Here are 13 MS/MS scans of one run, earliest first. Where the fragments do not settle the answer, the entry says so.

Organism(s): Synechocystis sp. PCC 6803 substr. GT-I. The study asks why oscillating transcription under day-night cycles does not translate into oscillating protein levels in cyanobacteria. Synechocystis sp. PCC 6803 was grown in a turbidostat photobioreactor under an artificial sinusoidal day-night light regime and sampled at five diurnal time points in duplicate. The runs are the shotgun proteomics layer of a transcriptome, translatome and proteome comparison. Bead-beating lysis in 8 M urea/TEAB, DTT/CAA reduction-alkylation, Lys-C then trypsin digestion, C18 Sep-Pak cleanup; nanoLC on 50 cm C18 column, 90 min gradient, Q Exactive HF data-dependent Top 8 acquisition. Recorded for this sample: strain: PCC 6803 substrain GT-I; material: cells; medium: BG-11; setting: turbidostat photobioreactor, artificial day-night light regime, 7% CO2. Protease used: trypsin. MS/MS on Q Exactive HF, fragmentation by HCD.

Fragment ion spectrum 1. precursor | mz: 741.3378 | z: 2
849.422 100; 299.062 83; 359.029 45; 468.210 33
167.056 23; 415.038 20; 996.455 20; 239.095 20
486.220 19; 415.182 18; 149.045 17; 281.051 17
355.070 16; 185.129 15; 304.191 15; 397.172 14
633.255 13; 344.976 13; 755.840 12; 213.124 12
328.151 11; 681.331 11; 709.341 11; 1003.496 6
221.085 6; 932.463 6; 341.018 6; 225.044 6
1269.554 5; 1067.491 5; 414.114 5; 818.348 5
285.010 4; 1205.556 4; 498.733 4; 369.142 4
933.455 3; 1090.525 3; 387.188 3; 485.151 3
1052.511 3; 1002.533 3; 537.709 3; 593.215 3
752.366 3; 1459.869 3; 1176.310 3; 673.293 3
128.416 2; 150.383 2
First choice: (+26)-VSDSAM(ox)PAGNYATR
Certainty: high, 85%
Species: Synechocystis sp.
Fragment ions:
185.129 → a_2
213.124 → b_2
328.151 → b_3
387.188 → a_4
397.172 → b_4-H2O
415.182 → b_4
468.210 → b_5-H2O
486.220 → b_5
498.733 → y_9 2+
633.255 → b_6
681.331 → y_6
709.341 → prec-CH4SO 2+
752.366 → y_7
849.422 → y_8
932.463 → y_9-CH4SO
996.455 → y_9
1003.496 → y_10-CH4SO
1067.491 → y_10
1090.525 → y_11-CH4SO
1205.556 → y_12-CH4SO
1269.554 → y_12

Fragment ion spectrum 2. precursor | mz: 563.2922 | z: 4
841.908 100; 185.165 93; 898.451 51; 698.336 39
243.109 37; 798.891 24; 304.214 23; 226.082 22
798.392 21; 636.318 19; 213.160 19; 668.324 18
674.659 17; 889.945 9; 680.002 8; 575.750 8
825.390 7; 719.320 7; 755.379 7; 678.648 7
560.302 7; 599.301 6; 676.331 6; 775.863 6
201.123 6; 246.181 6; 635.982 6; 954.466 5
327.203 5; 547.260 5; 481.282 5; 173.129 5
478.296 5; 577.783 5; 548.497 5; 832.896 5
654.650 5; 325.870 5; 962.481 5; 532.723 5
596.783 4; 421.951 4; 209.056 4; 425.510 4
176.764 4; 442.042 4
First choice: LVNQLSSLPDRNTHN(deam)GQEVK
Certainty: moderate, 75%
Alternative assignments: LVNQLSSLPDRN(deam)THNGQEVK (very low, 15%)
Species: Synechocystis sp.
Fragment ions, assuming the first:
173.129 → int. LS-CO
185.165 → a_2
201.123 → int. LS
213.160 → b_2
243.109 → int. NQ
246.181 → y_2
327.203 → b_3
560.302 → y_5
599.301 → y_16 3+
680.002 → y_18 3+
698.336 → y_12 2+
798.392 → y_14 2+
798.891 → y_14 2+ M+1
832.896 → y_15-H2O 2+
841.908 → y_15 2+
889.945 → y_16-NH3 2+
898.451 → y_16 2+
962.481 → y_17 2+

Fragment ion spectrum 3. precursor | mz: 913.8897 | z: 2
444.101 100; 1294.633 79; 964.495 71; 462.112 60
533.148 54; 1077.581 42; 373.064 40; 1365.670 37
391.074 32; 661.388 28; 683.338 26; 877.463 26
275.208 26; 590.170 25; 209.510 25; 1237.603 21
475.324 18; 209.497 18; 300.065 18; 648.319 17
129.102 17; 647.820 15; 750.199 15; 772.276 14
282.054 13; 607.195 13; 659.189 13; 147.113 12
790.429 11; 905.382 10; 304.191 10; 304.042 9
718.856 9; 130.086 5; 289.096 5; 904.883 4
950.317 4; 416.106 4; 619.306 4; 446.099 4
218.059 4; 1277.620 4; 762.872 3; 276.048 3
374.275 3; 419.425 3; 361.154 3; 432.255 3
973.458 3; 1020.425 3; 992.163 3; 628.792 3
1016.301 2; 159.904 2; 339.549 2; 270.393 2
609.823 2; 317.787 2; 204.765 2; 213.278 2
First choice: C(pyrocam)C(cam)SAAGC(cam)LSSEGETVKK
Certainty: high, 90%
Species: Synechocystis sp.
Fragment ions:
129.102 → y_1-H2O
130.086 → y_1-NH3
147.113 → y_1
218.059 → int. GC(cam)
275.208 → y_2
276.048 → a_2
289.096 → int. AGC(cam)
304.042 → b_2
361.154 → int. C(cam)LS
373.064 → b_3-H2O
374.275 → y_3
391.074 → b_3
444.101 → b_4-H2O
462.112 → b_4
475.324 → y_4
533.148 → b_5
590.170 → b_6
619.306 → y_11 2+
647.820 → y_12 2+
648.319 → y_12 2+ M+1
661.388 → y_6
683.338 → y_13 2+
718.856 → y_14 2+
750.199 → b_7
790.429 → y_7
877.463 → y_8
904.883 → prec-H2O 2+
905.382 → prec-NH3 2+
950.317 → b_9
964.495 → y_9
1077.581 → y_10
1237.603 → y_11
1294.633 → y_12
1365.670 → y_13

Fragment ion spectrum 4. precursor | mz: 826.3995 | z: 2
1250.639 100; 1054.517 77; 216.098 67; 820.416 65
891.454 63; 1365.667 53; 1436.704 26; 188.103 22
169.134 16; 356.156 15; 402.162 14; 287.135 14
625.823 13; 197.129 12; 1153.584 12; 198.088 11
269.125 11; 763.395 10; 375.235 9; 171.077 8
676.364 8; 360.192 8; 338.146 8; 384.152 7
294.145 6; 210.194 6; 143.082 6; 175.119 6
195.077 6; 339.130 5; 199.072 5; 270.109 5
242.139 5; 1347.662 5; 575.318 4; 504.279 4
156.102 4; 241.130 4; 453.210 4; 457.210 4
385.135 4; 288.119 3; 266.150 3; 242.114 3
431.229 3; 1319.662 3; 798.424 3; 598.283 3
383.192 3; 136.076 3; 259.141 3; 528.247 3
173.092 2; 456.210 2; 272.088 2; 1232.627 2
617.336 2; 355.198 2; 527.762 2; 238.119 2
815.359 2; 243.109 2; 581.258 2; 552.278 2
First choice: NTAS(fo)PVYAGSTAESLR
Certainty: high, 90%
Species: Synechocystis sp.
Fragment ions:
136.076 → imm(Y)
169.134 → int. PV-CO
173.092 → int. TA
175.119 → y_1
188.103 → a_2
197.129 → int. PV
198.088 → b_2-H2O
199.072 → b_2-NH3
216.098 → b_2
259.141 → a_3
269.125 → b_3-H2O
270.109 → b_3-NH3
287.135 → b_3
288.119 → int. TAS(fo)
360.192 → int. PVY
375.235 → y_3
383.192 → int. AS(fo)PV
384.152 → b_4-H2O
385.135 → b_4-NH3
402.162 → b_4
431.229 → int. PVYA
504.279 → y_4
527.762 → y_10 2+
575.318 → y_5
581.258 → b_6-NH3
598.283 → b_6
625.823 → y_12 2+
676.364 → y_6
763.395 → y_7
815.359 → b_8-NH3
820.416 → y_8
891.454 → y_9
1054.517 → y_10
1153.584 → y_11
1232.627 → y_12-H2O
1250.639 → y_12
1347.662 → y_13-H2O
1365.667 → y_13
1436.704 → y_14

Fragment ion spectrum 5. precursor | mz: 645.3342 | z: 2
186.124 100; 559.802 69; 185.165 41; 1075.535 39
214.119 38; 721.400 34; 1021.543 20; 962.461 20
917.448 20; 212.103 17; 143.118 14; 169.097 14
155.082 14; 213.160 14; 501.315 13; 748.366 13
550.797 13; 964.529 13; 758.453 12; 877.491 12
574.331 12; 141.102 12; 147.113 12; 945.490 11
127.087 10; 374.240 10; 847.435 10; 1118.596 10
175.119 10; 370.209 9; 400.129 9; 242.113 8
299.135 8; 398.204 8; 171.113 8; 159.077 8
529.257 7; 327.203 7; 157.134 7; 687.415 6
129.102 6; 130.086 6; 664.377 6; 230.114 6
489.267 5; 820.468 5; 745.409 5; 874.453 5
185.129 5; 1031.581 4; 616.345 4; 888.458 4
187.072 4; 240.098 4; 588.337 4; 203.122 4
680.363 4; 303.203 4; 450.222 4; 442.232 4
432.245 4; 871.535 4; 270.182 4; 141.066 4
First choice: NVLDVC(cam)VDAGVK selected as M+1
Certainty: very high, 99%
Species: Synechocystis sp.
Fragment ions:
129.102 → y_1-H2O
130.086 → y_1-NH3
147.113 → y_1
186.124 → a_2
214.119 → b_2
303.203 → y_3
327.203 → b_3
374.240 → y_4
442.232 → b_4
489.267 → y_5
588.337 → y_6
748.366 → y_7
847.435 → y_8
962.461 → y_9

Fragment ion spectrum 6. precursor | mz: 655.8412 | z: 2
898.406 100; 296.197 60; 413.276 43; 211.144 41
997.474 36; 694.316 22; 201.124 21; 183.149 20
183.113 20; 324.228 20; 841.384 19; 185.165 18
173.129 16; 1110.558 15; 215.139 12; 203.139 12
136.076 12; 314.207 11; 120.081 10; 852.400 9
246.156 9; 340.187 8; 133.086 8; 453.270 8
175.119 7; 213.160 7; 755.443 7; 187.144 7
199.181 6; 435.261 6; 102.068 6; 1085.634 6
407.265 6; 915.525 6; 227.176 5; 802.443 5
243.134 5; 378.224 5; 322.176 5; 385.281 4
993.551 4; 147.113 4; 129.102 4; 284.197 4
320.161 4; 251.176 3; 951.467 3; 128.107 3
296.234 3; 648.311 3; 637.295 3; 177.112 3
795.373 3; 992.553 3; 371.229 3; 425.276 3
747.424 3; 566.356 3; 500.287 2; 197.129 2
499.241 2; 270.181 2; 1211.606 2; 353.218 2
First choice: VTLVGFGS(fo)FEAR
Certainty: high, 85%
Species: Synechocystis sp.
Fragment ions:
120.081 → imm(F)
173.129 → a_2
175.119 → y_1
183.113 → b_2-H2O
185.165 → int. LV-CO
187.144 → int. TL-CO
197.129 → int. TL-H2O
201.124 → b_2
213.160 → int. LV
215.139 → int. TL
246.156 → y_2
270.181 → int. LVG
296.197 → b_3-H2O
314.207 → b_3
371.229 → int. TLVG
385.281 → a_4
413.276 → b_4
499.241 → y_9 2+
637.295 → y_5
694.316 → y_6
841.384 → y_7
898.406 → y_8
997.474 → y_9
1110.558 → y_10
1211.606 → y_11

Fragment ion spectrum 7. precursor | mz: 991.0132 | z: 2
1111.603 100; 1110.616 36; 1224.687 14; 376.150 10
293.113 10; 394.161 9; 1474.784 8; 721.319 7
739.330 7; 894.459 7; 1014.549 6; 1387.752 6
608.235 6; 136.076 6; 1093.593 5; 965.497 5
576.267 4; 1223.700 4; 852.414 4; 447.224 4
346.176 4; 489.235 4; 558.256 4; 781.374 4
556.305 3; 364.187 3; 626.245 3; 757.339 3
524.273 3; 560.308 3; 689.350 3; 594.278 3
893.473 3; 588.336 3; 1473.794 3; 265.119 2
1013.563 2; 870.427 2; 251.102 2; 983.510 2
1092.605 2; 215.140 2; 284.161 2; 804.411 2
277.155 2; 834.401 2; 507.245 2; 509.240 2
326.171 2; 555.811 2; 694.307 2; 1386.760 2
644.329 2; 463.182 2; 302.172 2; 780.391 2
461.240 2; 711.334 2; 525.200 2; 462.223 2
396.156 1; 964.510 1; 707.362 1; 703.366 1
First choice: YETLSYLPPLTDQ(deam)QIAK
Certainty: low, 50%
Alternative assignments: YETLSYLPPLTDQQ(deam)IAK (low, 45%)
Species: Synechocystis sp.
Fragment ions, assuming the first:
136.076 → imm(Y)
215.140 → int. TL
251.102 → int. SY
265.119 → a_2
277.155 → int. YL
284.161 → int. TLS-H2O
293.113 → b_2
302.172 → int. TLS
346.176 → int. LSY-H2O
364.187 → int. LSY
376.150 → b_3-H2O
394.161 → b_3
461.240 → int. SYLP
489.235 → b_4-H2O
507.245 → b_4
524.273 → int. PPLTD
556.305 → y_10 2+
576.267 → b_5-H2O
588.336 → y_5
594.278 → b_5
703.366 → y_6
739.330 → b_6-H2O
757.339 → b_6
804.411 → y_7
852.414 → b_7-H2O
870.427 → b_7
1014.549 → y_9
1093.593 → y_10-H2O
1111.603 → y_10
1224.687 → y_11
1387.752 → y_12
1474.784 → y_13

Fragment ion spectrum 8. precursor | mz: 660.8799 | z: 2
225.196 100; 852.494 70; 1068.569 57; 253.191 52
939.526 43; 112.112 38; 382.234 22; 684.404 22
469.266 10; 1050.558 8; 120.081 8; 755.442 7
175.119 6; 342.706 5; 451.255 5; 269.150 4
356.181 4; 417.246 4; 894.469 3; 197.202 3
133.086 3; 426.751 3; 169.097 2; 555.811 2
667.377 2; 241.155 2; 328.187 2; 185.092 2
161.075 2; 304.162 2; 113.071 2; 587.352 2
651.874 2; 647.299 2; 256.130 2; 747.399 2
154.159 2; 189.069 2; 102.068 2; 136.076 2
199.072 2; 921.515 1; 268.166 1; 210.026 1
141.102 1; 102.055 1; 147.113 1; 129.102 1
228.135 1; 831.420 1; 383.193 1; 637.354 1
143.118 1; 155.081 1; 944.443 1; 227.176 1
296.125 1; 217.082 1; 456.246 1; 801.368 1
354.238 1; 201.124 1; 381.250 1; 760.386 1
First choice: (+26)-LLESPAPGIIER
Certainty: moderate, 80%
Fragment ions:
102.055 → imm(E)
112.112 → a_1
141.102 → int. PA-CO
155.081 → int. PG
169.097 → int. PA
175.119 → y_1
185.092 → int. SP
199.072 → int. ES-H2O
217.082 → int. ES
225.196 → a_2
227.176 → int. II
253.191 → b_2
256.130 → int. SPA
268.166 → int. PGI
304.162 → y_2
342.706 → y_6 2+
354.238 → a_3
381.250 → int. PGII
382.234 → b_3
417.246 → y_3
426.751 → y_8 2+
451.255 → b_4-H2O
469.266 → b_4
587.352 → y_5
637.354 → b_6
651.874 → prec-H2O 2+
667.377 → y_6-NH3
684.404 → y_6
755.442 → y_7
852.494 → y_8
921.515 → y_9-H2O
939.526 → y_9
1050.558 → y_10-H2O
1068.569 → y_10

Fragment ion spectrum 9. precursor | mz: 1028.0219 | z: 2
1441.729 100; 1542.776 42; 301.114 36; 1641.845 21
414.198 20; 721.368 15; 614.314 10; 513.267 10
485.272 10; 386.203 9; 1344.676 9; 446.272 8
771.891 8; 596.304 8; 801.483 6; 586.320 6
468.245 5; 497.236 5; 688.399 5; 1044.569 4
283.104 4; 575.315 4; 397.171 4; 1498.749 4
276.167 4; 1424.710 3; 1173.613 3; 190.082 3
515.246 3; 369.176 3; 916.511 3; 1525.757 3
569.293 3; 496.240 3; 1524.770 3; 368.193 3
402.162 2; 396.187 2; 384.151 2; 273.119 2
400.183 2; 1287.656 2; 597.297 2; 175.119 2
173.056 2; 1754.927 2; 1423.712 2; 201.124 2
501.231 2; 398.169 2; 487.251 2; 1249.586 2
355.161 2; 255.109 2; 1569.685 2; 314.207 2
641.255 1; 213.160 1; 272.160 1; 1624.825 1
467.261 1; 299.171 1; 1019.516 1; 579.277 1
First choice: N(deam)GQIVTPGNEQDILEGITR
Certainty: high, 85%
Species: Synechocystis sp.
Fragment ions:
173.056 → b_2
175.119 → y_1
201.124 → int. VT
213.160 → int. IV
272.160 → int. GIT
273.119 → a_3
276.167 → y_2
283.104 → b_3-H2O
299.171 → int. GQI
301.114 → b_3
314.207 → int. IVT
386.203 → a_4
396.187 → b_4-H2O
397.171 → b_4-NH3
398.169 → int. PGNE
414.198 → b_4
446.272 → y_4
485.272 → a_5
496.240 → b_5-NH3
513.267 → b_5
575.315 → y_5
586.320 → a_6
596.304 → b_6-H2O
614.314 → b_6
641.255 → int. PGNEQD
688.399 → y_6
721.368 → y_13 2+
771.891 → y_14 2+
801.483 → y_7
916.511 → y_8
1019.516 → prec-NH3 2+
1044.569 → y_9
1173.613 → y_10
1287.656 → y_11
1344.676 → y_12
1423.712 → y_13-H2O
1424.710 → y_13-NH3
1441.729 → y_13
1524.770 → y_14-H2O
1525.757 → y_14-NH3
1542.776 → y_14
1624.825 → y_15-NH3
1641.845 → y_15
1754.927 → y_16

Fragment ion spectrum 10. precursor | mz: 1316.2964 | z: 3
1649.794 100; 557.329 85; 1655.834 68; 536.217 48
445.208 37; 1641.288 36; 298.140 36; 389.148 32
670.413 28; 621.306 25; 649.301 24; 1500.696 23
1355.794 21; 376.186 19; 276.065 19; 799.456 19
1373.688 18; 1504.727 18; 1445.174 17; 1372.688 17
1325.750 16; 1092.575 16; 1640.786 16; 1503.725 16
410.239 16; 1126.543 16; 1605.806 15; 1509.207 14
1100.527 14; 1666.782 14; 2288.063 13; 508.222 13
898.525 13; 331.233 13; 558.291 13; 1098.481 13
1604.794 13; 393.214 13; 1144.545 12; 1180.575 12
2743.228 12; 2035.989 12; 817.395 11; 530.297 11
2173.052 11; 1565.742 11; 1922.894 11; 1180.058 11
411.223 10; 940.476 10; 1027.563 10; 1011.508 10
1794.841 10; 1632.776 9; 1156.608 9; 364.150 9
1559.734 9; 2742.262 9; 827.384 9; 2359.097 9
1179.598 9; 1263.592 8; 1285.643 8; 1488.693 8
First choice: FIDC(cam)LPALQSNSEIAN(deam)HLQQYMSEEEVELPEALK
Certainty: very high, 98%
Species: Synechocystis sp.
Fragment ions:
276.065 → int. DC(cam)
298.140 → int. PEA
331.233 → y_3
376.186 → b_3
389.148 → int. IDC(cam)
410.239 → int. PALQ
411.223 → int. LPEA
508.222 → a_4
536.217 → b_4
557.329 → y_5
621.306 → a_5
649.301 → b_5
670.413 → y_6
799.456 → y_7
817.395 → b_7
898.525 → y_8
1027.563 → y_9
1144.545 → y_19 2+
1156.608 → y_10
1180.058 → y_20 2+
1285.643 → y_11
1372.688 → y_12
1373.688 → y_12 M+1
1445.174 → y_25 2+
1500.696 → y_26-NH3 2+
1503.725 → y_13
1504.727 → y_13 M+1
1509.207 → y_26 2+
1565.742 → y_27 2+
1640.786 → y_29-H2O 2+
1641.288 → y_29-NH3 2+
1649.794 → y_29 2+
1666.782 → y_14
1794.841 → y_15
1922.894 → y_16
2035.989 → y_17
2173.052 → y_18
2288.063 → y_19
2359.097 → y_20

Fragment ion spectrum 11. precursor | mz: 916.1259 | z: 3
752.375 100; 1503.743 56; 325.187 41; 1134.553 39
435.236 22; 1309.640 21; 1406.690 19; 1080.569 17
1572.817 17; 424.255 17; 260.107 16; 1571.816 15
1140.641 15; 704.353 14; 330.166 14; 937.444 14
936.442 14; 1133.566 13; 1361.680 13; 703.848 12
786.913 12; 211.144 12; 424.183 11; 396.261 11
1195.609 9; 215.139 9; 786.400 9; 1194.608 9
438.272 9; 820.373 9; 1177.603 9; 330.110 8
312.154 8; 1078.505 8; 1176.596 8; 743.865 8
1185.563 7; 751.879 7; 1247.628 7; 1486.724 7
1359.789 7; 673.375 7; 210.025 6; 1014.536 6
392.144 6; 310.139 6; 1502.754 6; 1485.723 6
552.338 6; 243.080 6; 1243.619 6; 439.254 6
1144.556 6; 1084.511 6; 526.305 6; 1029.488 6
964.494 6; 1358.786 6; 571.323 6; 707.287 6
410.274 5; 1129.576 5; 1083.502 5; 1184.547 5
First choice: ITDVDEFPINVPPN(deam)NYMLFTLHR
Certainty: moderate, 75%
Alternative assignments: ITDVDEFPINVPPNN(deam)YMLFTLHR (very low, 25%)
Species: Synechocystis sp.
Fragment ions, assuming the first:
211.144 → int. PI
215.139 → b_2
310.139 → int. PPN(deam)
312.154 → b_3-H2O
325.187 → int. PIN
330.166 → b_3
392.144 → int. DEF
424.183 → int. PPN(deam)N
424.255 → int. PINV
526.305 → y_4
673.375 → y_5
703.848 → y_11 2+
704.353 → y_11 2+ M+1
743.865 → y_12-NH3 2+
752.375 → y_12 2+
820.373 → b_7
1080.569 → y_8
1144.556 → b_10
1176.596 → y_9-H2O
1177.603 → y_9-H2O M+1
1194.608 → y_9
1195.609 → y_9 M+1
1243.619 → b_11
1309.640 → y_10
1406.690 → y_11
1485.723 → y_12-H2O
1486.724 → y_12-NH3
1503.743 → y_12

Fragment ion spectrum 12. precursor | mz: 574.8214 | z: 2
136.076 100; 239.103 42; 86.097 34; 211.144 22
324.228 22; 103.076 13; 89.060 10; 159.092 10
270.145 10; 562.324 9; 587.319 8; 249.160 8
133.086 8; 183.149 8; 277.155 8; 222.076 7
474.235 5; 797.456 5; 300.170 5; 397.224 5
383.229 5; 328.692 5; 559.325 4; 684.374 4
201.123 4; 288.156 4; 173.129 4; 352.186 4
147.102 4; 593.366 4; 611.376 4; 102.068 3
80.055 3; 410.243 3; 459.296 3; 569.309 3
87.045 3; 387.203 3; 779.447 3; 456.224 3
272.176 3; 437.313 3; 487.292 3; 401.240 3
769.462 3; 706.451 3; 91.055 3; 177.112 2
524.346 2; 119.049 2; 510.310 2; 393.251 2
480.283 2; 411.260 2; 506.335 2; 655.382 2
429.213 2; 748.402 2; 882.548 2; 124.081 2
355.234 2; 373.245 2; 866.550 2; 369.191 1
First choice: LSSLWPLLYG
Certainty: very high, 99%
Species: Synechocystis sp.
Fragment ions:
86.097 → imm(L/I)
136.076 → imm(Y)
159.092 → imm(W)
173.129 → a_2
183.149 → int. PL-CO
201.123 → b_2
211.144 → int. PL
239.103 → y_2
249.160 → int. LY-CO
270.145 → b_3-H2O
272.176 → int. LW-CO
277.155 → int. LY
288.156 → b_3
300.170 → int. LW
324.228 → int. PLL
352.186 → y_3
369.191 → int. SLW-H2O
373.245 → a_4
383.229 → b_4-H2O
387.203 → int. SLW
397.224 → int. LWP
401.240 → b_4
474.235 → int. SSLW
487.292 → int. PLLY
510.310 → int. LWPL
559.325 → a_5
562.324 → y_5
569.309 → b_5-H2O
587.319 → b_5
684.374 → b_6
748.402 → y_6
769.462 → a_7
779.447 → b_7-H2O
797.456 → b_7

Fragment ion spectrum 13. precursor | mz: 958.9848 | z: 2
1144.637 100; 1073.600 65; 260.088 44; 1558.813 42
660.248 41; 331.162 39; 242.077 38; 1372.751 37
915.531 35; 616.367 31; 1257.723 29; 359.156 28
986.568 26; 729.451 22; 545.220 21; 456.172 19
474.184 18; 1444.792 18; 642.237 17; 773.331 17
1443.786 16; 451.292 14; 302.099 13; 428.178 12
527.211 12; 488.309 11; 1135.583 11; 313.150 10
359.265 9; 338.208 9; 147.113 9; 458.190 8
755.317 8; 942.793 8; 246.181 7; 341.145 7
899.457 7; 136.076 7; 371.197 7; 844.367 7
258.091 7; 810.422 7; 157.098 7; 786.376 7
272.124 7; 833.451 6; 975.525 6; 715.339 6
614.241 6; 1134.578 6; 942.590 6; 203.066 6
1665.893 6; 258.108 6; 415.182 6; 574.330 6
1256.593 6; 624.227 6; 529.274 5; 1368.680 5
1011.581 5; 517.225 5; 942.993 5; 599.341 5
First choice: N(deam)SGVDADIASAWIQELVK
Certainty: very high, 99%
Species: Synechocystis sp.
Fragment ions:
147.113 → y_1
157.098 → int. GV
203.066 → b_2
242.077 → b_3-H2O
246.181 → y_2
258.108 → int. QE
260.088 → b_3
272.124 → int. GVD
302.099 → int. DAD
331.162 → a_4
341.145 → b_4-H2O
359.156 → b_4
359.265 → y_3
415.182 → int. DADI
456.172 → b_5-H2O
474.184 → b_5
488.309 → y_4
517.225 → a_6
527.211 → b_6-H2O
545.220 → b_6
599.341 → y_5-NH3
616.367 → y_5
642.237 → b_7-H2O
660.248 → b_7
729.451 → y_6
755.317 → b_8-H2O
773.331 → b_8
844.367 → b_9
915.531 → y_7
986.568 → y_8
1073.600 → y_9
1144.637 → y_10
1257.723 → y_11
1372.751 → y_12
1443.786 → y_13
1444.792 → y_13 M+1
1558.813 → y_14